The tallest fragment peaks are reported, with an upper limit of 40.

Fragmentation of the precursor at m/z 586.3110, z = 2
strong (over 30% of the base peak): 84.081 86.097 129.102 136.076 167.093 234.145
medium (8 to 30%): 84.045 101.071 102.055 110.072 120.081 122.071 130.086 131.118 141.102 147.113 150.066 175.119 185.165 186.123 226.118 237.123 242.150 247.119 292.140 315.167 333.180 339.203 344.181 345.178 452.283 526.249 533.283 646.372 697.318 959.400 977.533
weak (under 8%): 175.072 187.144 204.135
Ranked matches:
  [Carbamidomethyl]-HPQLLYESK | about even
  H[Carbamidomethyl]PQLLYESK | less likely
Too few site-determining ions to place the modification firmly.
Observed mass: 1170.607 Da
Peak annotations (top candidate): 147.11 -> y1; 234.15 -> y2; 526.25 -> y4; 977.53 -> y8; 292.14 -> b2; 533.28 -> b4; 646.37 -> b5; 129.10 -> y1-H2O; 130.09 -> y1-NH3; 345.18 -> y3-H2O; 167.09 -> a1; 226.12 -> int(PQ); 242.15 -> int(QL); 339.20 -> int(PQL); 84.05 -> immonium E-H2O; 84.08 -> immonium K-NH3; 86.10 -> immonium L/I; 101.07 -> immonium Q; 102.06 -> immonium E; 110.07 -> immonium H; 136.08 -> immonium Y

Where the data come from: The sample was taken from Homo sapiens. The study asks how SIRT6 and the anaphase-promoting complex (APC/C) regulate each other during mitosis. HEK293T cells stably expressing FLAG-tagged SIRT6 or an empty vector were arrested in mitosis with paclitaxel, and anti-FLAG immunoprecipitates were analysed by affinity purification mass spectrometry to find SIRT6 interaction partners. The sample: strain: HEK293T; material: cells; treatment: paclitaxel (mitotic arrest); time: mitosis; medium: DMEM with 10% fetal bovine serum; extract: anti-FLAG immunoprecipitation, in-gel digest. Cleavage enzyme: trypsin. Data were collected with HCD fragmentation on Q Exactive HF.